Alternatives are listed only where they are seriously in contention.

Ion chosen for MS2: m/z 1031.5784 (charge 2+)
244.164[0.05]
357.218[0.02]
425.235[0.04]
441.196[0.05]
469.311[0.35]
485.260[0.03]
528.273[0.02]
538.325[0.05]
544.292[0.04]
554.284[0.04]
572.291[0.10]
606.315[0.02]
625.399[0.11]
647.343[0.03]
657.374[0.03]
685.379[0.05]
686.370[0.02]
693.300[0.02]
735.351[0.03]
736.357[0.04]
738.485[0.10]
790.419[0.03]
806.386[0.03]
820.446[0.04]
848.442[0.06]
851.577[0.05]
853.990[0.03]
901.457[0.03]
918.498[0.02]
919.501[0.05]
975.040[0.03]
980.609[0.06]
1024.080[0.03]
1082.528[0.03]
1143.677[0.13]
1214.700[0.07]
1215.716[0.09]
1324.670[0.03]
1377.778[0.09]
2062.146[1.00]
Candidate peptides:
  ILEESLYAYEILGVPKPK [0.99]
Elemental formula: C98H156N20O28
Theoretical neutral mass: 2061.1398 Da
Precursor mass error: +1.2 ppm
Cleavages seen: 13 of 17
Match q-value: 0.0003
Fragment assignments: 244.164 = y2, 469.311 = y4, 625.399 = y6, 738.485 = y7, 851.577 = y8, 980.609 = y9, 1143.677 = y10, 1214.700 = y11, 1377.778 = y12, 918.498 = y16(2+), 975.040 = y17(2+), 485.260 = b4, 572.291 = b5, 685.379 = b6, 848.442 = b7, 1082.528 = b9, 1324.670 = b11, 554.284 = b5-H2O, 901.457 = b8-H2O, 820.446 = a7, 2062.146 = parent

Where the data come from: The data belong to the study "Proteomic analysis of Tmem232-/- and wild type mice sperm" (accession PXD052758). organism=Mus musculus. The sample: material: sperm from caudal epididymis; time: 8 weeks old; multiplexed genotypes: Tmem232 knockout and wild type. Protease used: trypsin. The instrument used was timsTOF Pro. Where isotope peaks gave a fragment's charge, it was converted to its singly charged m/z.